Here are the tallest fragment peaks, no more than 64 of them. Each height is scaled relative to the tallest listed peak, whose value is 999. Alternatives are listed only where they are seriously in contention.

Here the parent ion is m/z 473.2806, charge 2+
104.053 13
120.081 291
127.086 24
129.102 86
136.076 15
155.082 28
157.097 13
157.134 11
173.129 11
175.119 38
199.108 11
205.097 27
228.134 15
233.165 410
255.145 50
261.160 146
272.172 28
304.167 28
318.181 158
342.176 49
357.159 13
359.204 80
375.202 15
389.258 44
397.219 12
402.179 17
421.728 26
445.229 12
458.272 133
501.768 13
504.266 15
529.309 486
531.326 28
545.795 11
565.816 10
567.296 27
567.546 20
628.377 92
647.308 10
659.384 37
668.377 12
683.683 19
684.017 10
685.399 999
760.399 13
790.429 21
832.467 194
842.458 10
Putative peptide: LFGVAVSPR
P(correct): 0.99
Formula: C44H72N12O11
Calculated mass: 944.5444 Da
Precursor error: +2.4 ppm
Neutral mass: 944.547 Da
Marked peaks:
685.399	y7
529.309	y5
233.165	a2
120.081	imm. F
832.467	y8
318.181	b3
261.160	b2
458.272	y4
628.377	y6
129.102	internal-GV-CO
359.204	y3
255.145	y2-NH3
342.176	y3-NH3
175.119	y1
304.167	internal-FGV
272.172	y2
205.097	internal-FG
228.134	internal-GVA
375.202	internal-FGVA
157.097	internal-GV
668.377	y7-NH3

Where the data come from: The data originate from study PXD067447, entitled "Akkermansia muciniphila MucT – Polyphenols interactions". The sample was sourced from Akkermansia muciniphila ATCC BAA-835. Sample conditions: strain: MucT (ATCC BAA-835); material: cells; medium: basal medium; treatment: vehicle control; time: 12 h. Enzyme used for proteolysis: trypsin. Instrument: Orbitrap Exploris 480; fragmentation: HCD.